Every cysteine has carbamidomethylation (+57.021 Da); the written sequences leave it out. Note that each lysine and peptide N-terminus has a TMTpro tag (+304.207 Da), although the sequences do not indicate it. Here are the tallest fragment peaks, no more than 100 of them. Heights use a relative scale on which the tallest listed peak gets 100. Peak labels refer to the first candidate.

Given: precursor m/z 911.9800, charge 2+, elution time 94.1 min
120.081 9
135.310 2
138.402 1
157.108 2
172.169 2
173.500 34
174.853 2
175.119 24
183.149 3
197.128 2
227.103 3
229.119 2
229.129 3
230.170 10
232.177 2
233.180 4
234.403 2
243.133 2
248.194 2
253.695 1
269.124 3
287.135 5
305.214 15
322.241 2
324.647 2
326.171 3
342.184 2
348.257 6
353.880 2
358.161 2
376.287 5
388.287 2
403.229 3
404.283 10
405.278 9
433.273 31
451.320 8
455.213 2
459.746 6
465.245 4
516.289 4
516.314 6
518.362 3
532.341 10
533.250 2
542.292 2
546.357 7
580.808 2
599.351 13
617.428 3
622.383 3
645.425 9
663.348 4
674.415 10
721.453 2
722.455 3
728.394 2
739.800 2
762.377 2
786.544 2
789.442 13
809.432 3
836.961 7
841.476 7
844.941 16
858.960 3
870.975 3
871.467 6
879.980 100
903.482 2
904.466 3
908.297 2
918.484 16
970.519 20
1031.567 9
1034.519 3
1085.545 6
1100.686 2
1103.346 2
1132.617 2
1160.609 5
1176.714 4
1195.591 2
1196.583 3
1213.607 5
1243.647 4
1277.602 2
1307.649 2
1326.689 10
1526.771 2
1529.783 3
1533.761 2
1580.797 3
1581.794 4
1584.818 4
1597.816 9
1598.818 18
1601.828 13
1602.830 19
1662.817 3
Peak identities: 157.108 is y1-H2O; 175.119 is y1; 287.135 is y2-NH3; 305.214 is cleaved tag; 358.161 is internal-DEL; 403.229 is y3; 405.278 is a1; 433.273 is b1; 516.314 is y4; 518.362 is a2; 546.357 is b2; 599.351 is y5-CH4SO; 663.348 is y5; 674.415 is b3; 728.394 is y6-CH4SO; 789.442 is b4; 841.476 is y7-CH4SO; 879.980 is precursor-CH4SO 2+; 918.484 is b5; 970.519 is y8-CH4SO; 1031.567 is b6; 1034.519 is y8; 1085.545 is y9-CH4SO; 1132.617 is a7; 1160.609 is b7; 1213.607 is y10-CH4SO; 1243.647 is b8-CH4SO; 1277.602 is y10; 1307.649 is b8; 1326.689 is y11-CH4SO
Assignment: QLQDELEM(+15.99)LVER, 0.99
Theoretical neutral mass: 1821.9467 Da
Error: -0.7 ppm
Source protein: 26S proteasome non-ATPase regulatory subunit 2 (Psmd2, Q4FZT9)
Order not shown by the fragments: V10-E11

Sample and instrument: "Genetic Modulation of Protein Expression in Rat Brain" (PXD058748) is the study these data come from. The sample under study is from Rattus norvegicus. The sample: material: whole brain. Digestion protease: trypsin. Note that the data were acquired on Orbitrap Fusion with HCD fragmentation.